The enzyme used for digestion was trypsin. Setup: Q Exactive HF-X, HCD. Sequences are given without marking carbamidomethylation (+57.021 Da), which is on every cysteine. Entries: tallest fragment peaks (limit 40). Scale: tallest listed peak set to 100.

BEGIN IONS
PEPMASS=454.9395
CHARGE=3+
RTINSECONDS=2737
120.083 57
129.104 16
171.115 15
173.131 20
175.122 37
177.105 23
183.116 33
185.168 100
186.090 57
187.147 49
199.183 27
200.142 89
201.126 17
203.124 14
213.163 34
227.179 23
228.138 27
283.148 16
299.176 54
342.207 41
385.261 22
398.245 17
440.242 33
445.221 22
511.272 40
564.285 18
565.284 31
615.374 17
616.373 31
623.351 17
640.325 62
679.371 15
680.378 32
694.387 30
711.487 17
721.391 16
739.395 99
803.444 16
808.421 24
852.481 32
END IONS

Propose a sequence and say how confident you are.
LVANLIVEAGAHR
ID confidence: 99%

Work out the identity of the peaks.
185.168 is a2 | 739.395 is y7 | 640.325 is y6 | 299.176 is ANL internal | 342.207 is IVE internal | 175.122 is y1 | 213.163 is b2 | 440.242 is y4 | 852.481 is y8 | 398.245 is b4 | 721.391 is y7-H2O